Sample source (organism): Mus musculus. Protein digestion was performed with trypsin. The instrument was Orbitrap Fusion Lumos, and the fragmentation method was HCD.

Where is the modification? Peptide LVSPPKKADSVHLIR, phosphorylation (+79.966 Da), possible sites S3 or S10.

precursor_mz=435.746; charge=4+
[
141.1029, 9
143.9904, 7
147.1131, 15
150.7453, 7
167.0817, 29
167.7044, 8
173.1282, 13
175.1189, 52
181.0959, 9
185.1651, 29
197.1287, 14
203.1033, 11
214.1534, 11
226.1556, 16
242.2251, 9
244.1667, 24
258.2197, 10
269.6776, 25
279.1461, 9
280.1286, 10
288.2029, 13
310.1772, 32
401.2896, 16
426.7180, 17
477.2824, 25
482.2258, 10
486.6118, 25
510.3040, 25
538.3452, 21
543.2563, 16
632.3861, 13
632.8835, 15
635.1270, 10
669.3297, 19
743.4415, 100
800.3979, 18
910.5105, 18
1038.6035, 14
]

Site assignment: S3 (LVS[Phospho]PPKKADSVHLIR). A fit to y11++ at 632.3861, y8+ at 910.5105 and y9+ at 1038.6035 is obtained with S3 and not with S10.

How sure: near certain
Fragment assignments: y1+ 175.1189, a2+ 185.1651, y4++ 269.6776, y2+ 288.2029, y3+ 401.2896, y4+ 538.3452, y11++ 632.3861, y11++ M+1 632.8835, y8+ 910.5105, y9+ 1038.6035